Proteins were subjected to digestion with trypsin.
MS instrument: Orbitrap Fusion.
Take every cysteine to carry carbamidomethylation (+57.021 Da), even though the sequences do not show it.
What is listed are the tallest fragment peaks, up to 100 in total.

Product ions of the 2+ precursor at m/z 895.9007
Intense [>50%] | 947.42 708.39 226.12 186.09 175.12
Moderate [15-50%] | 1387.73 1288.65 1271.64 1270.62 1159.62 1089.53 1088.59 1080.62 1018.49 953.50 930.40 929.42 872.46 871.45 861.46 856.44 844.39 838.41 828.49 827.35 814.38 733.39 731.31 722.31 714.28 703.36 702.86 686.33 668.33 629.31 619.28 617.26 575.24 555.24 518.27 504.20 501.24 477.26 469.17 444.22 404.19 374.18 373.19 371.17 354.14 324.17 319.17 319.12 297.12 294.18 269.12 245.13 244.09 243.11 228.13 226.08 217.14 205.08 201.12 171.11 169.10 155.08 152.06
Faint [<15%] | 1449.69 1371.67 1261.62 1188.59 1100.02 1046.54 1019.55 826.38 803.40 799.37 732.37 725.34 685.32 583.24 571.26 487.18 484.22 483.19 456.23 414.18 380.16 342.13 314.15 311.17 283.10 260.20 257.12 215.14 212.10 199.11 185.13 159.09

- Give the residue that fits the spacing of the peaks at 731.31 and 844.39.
  A gap of 113.08 fits leucine or isoleucine (L/I), residue mass 113.08.

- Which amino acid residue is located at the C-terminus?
  D, aspartate.

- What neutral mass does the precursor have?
  Neutral mass: 1789.787 Da; formula: (m/z − 1.00728) × 2.

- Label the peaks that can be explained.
  y2 +AD 205.08, y4 +GG 319.12, y6 +GQ 504.20, y7 +A 575.24, y8 +F 722.31, y10 +PQ 947.42, b2 +ML 245.13, b3 +E 374.18, b5 +NE 617.26, b7 +GG 731.31, b8 +L 844.39, y3-H2O 244.09, y6-NH3 487.18, y10-H2O 929.42, y10-NH3 930.40, b7-NH3 714.28, b8-H2O 826.38, b8-NH3 827.35, a2 217.14, internal GGA 186.09, internal GGL 228.13, internal GQG 243.11, internal AGQ 257.12, internal AGQG 314.15, internal PQF 373.19, internal QFAG 404.19, internal PQFA 444.22, internal PQFAG 501.24, internal PQFAGQ 629.31

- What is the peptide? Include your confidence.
  MLENEGGLPQFAGQGGAD (confidence 99%)
Probable second peptide in the scan: IDSWTVASQALGQDGSR, 2+, precursor 895.94. Ions: y1 175.12, y3 319.17, y6 619.28, y8 803.40, y10 1018.49, y11 1089.53, y12 1188.59